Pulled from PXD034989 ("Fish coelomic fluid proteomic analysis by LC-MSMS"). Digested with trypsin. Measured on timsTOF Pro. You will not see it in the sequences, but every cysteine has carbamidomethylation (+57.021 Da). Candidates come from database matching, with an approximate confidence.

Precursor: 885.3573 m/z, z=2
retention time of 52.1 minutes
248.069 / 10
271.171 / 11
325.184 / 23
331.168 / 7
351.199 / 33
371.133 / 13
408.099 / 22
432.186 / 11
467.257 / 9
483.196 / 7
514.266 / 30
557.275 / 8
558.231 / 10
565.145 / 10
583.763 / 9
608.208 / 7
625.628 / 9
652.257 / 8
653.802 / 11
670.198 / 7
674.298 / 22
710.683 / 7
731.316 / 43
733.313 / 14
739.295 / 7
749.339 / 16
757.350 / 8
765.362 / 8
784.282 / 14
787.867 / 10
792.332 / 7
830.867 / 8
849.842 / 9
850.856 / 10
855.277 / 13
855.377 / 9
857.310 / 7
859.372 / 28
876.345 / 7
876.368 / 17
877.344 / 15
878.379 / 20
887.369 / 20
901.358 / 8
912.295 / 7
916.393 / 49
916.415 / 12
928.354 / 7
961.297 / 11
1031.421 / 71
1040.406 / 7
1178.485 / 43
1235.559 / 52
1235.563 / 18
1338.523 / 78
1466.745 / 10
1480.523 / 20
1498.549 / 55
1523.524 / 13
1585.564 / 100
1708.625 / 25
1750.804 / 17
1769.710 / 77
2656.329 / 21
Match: AISCCFDGQGCYFGK [firm, 99%]
PTMs: only the fixed ones
Elemental formula: C75H108N20O24S3
Calculated mass: 1768.7007 Da
Precursor error: -0.4 ppm
Cleavages seen: 12 of 14
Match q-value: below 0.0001
Precursor neutral mass: 1768.700 Da
Residues the ladder does not order: F13-K15
Assignments:
248.069 / 10 <int SC>
271.171 / 11 <?>
325.184 / 23 <?>
331.168 / 7 <?>
351.199 / 33 <y3>
371.133 / 13 <?>
408.099 / 22 <int SCC>
432.186 / 11 <b4>
467.257 / 9 <?>
483.196 / 7 <?>
514.266 / 30 <y4>
557.275 / 8 <?>
558.231 / 10 <?>
565.145 / 10 <?>
583.763 / 9 <?>
608.208 / 7 <?>
625.628 / 9 <?>
652.257 / 8 <?>
653.802 / 11 <?>
670.198 / 7 <?>
674.298 / 22 <y5>
710.683 / 7 <?>
731.316 / 43 <y6>
733.313 / 14 <?>
739.295 / 7 <b6>
749.339 / 16 <?>
757.350 / 8 <?>
765.362 / 8 <?>
784.282 / 14 <y13-H2O++>
787.867 / 10 <?>
792.332 / 7 <?>
830.867 / 8 <?>
849.842 / 9 <y14++>
850.856 / 10 <?>
855.277 / 13 <?>
855.377 / 9 <?>
857.310 / 7 <?>
859.372 / 28 <y7>
876.345 / 7 <precursor-H2O++>
876.368 / 17 <?>
877.344 / 15 <?>
878.379 / 20 <?>
887.369 / 20 <?>
901.358 / 8 <?>
912.295 / 7 <?>
916.393 / 49 <y8>
916.415 / 12 <?>
928.354 / 7 <?>
961.297 / 11 <?>
1031.421 / 71 <y9>
1040.406 / 7 <?>
1178.485 / 43 <y10>
1235.559 / 52 <?>
1235.563 / 18 <?>
1338.523 / 78 <y11>
1466.745 / 10 <?>
1480.523 / 20 <y12-H2O>
1498.549 / 55 <y12>
1523.524 / 13 <?>
1585.564 / 100 <y13>
1708.625 / 25 <?>
1750.804 / 17 <?>
1769.710 / 77 <precursor>
2656.329 / 21 <?>